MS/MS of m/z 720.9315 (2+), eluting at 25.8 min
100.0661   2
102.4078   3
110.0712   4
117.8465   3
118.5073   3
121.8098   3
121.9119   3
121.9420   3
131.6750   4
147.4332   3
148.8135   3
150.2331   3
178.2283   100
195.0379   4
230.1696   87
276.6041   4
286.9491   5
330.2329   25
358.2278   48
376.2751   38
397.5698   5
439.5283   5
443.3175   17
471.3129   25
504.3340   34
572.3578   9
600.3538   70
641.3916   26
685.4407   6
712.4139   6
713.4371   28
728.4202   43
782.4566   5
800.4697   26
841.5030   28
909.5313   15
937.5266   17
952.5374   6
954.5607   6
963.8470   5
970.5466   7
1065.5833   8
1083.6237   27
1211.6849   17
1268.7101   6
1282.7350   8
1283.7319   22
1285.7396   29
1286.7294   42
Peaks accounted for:
m/z 110.0712: imm H
m/z 230.1696: intact tag
m/z 330.2329: a1
m/z 358.2278: b1
m/z 376.2751: y1
m/z 443.3175: a2
m/z 471.3129: b2
m/z 504.3340: y2
m/z 572.3578: a3
m/z 600.3538: b3
m/z 641.3916: y3
m/z 685.4407: a4
m/z 712.4139: parent-NH3++
m/z 713.4371: b4
m/z 728.4202: y4
m/z 782.4566: b5-H2O
m/z 800.4697: b5
m/z 841.5030: y5
m/z 909.5313: a6
m/z 937.5266: b6
m/z 952.5374: y6-H2O
m/z 970.5466: y6
m/z 1065.5833: b7
m/z 1083.6237: y7
Call: (tmt)-QLEISHQK(tmt), 99%
Mods: a TMT 6/10/11-plex tag on the N-terminus and a TMT 6/10/11-plex tag on K8; Formula: C58[13C]8H111N15[15N]2O18; Precursor error: -1.2 ppm; Share of listed intensity explained: 67%; Backbone bonds with an ion: 7 of 7; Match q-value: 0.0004; Source protein: Alpha-2-macroglobulin receptor-associated protein (Lrpap1, Q99068); Species: Rattus norvegicus; Measured neutral mass: 1439.848 Da; Stretches of unproven order: none

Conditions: In terms of species, the sample is from Rattus norvegicus. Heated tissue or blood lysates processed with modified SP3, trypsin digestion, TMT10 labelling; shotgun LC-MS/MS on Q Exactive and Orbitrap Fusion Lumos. The protease used was trypsin. Fragmentation mode: HCD.